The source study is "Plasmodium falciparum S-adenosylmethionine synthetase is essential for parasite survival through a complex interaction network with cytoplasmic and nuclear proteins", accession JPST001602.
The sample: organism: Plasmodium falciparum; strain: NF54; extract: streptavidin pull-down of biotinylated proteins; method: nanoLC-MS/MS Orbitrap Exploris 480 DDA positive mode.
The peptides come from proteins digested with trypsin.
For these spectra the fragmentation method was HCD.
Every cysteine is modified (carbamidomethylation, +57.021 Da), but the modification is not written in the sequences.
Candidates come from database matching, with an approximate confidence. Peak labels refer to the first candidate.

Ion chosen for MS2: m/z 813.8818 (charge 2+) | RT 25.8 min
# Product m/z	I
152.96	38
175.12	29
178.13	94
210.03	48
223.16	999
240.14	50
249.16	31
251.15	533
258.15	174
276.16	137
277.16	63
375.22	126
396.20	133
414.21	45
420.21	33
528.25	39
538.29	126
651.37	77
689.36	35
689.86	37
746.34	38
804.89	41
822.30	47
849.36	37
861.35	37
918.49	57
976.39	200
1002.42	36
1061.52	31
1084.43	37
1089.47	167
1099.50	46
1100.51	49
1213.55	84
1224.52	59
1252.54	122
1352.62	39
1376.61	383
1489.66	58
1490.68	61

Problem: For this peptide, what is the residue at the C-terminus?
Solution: It is lysine (K).

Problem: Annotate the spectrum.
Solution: {"y2": 276.16, "y3": 375.22, "y4": 538.29, "y5": 651.37, "y9": 1099.50, "y10": 1213.55, "y11": 1376.61, "b2": 251.15, "b3": 414.21, "b4": 528.25, "b7": 861.35, "b8": 976.39, "b9": 1089.47, "b10": 1252.54, "y2-H2O": 258.15, "b3-H2O": 396.20, "a2": 223.16, "internal IY-CO": 249.16, "internal IY": 277.16}

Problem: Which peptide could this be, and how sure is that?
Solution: HIYNSMDDLYVEK, firm, 99%

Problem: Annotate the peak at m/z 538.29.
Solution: m/z 538.29 is identified as y4, representing the last 4 residues (YVEK), charge 1+.

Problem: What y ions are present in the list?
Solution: y2, y3, y4, y5, y9, y10 and y11.

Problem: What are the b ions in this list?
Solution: b2, b3, b4, b7, b8, b9 and b10.

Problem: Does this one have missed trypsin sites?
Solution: Missed sites: 0.